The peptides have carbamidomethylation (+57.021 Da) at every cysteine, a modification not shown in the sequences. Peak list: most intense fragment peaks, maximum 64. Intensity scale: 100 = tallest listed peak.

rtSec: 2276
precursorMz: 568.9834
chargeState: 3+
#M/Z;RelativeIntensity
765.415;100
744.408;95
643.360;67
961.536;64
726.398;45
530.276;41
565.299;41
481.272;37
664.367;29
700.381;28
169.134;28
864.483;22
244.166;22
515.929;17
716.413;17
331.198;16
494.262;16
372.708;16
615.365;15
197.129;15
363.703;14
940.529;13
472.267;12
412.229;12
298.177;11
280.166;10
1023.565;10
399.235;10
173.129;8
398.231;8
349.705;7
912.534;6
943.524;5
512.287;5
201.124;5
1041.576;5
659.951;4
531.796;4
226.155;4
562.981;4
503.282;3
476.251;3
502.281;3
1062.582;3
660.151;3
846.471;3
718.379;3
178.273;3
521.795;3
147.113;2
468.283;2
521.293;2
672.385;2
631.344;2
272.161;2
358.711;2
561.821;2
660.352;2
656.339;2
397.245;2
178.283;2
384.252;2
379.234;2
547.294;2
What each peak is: 147.11 is y1 +K | 244.17 is y2 +P | 331.20 is y3 +S | 494.26 is y4 +Y | 565.30 is y5 +A | 664.37 is y6 +V | 765.42 is y7 +T | 864.48 is y8 +V | 961.54 is y9 +P | 481.27 is y9++ | 1062.58 is y10 +T | 531.80 is y10++ | 399.24 is b3 +REI | 530.28 is b4 +M | 643.36 is b5 +L | 744.41 is b6 +T | 372.71 is b6++ | 940.53 is b8 +PV | 1041.58 is b9 +T | 521.29 is b9++ | 226.16 is y2-H2O | 476.25 is y4-H2O | 547.29 is y5-H2O | 846.47 is y8-H2O | 943.52 is y9-H2O | 472.27 is y9-H2O++ | 726.40 is b6-H2O | 363.70 is b6-H2O++ | 412.23 is b7-H2O++ | 1023.57 is b9-H2O | 512.29 is b9-H2O++ | 561.82 is b10-H2O++ | 502.28 is a4 | 615.37 is a5 | 716.41 is a6 | 912.53 is a8 | 562.98 is parent-H2O+++ | 169.13 is internal PV-CO | 173.13 is internal VT-CO | 197.13 is internal PV | 201.12 is internal VT | 272.16 is internal TVA | 280.17 is internal TPV-H2O | 298.18 is internal TPV | 397.25 is internal PVTV | 468.28 is internal PVTVA | 631.34 is internal PVTVAY | 521.80 is b9++ M+1
Best candidate: REIMLTPVTVAYSPK
How sure: confident, 99%
Lower-ranked matches: none close
Modifications: none
Precursor mass error: +0.2 ppm
Backbone bonds with an ion: 12 of 14
Order not fixed by the main ion series: R1-I3

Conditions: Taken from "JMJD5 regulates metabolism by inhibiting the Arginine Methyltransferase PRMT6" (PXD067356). Species in the dataset: Homo sapiens and Mus musculus. Experimental condition: genotype: JMJD5 wild type. Digestion: trypsin. Acquired on Orbitrap Fusion Lumos with HCD.